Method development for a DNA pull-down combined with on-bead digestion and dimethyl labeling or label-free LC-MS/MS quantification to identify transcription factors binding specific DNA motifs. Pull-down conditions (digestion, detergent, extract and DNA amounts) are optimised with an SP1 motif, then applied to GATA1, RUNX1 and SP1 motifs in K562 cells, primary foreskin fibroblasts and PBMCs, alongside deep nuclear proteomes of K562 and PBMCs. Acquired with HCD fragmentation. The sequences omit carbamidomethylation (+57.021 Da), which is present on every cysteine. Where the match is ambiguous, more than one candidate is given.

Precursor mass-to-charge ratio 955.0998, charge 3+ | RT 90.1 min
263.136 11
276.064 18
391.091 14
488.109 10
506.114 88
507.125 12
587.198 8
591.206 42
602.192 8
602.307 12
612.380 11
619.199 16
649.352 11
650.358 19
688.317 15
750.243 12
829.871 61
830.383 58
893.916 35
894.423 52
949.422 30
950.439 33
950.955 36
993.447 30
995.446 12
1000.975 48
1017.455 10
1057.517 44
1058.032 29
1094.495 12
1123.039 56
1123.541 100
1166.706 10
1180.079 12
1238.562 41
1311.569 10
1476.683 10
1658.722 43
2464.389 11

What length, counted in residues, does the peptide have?
26 residues long.

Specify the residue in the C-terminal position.
The residue is arginine (R).

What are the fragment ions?
* 602.31 = y5
* 830.38 = y8
* 993.45 = y9
* 1094.50 = y10
* 1238.56 = y12
* 688.32 = y13^2
* 1658.72 = y16
* 829.87 = y16^2
* 893.92 = y17^2
* 950.44 = y18^2
* 1000.98 = y19^2
* 1057.52 = y20^2
* 1123.04 = y21^2
* 276.06 = b2
* 391.09 = b3
* 506.11 = b4
* 619.20 = b5
* 750.24 = b6
* 1017.46 = b18^2
* 488.11 = b4-H2O
* 591.21 = a5
* 949.42 = precursor-NH3^3
* 894.42 = y17^2 isotope
* 1123.54 = y21^2 isotope

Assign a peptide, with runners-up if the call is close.
CDDDIMLTIKPGEHGSTYGGNPLGCR
Probability correct: 0.99

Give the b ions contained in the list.
b2, b3, b4, b5, b6 and b18.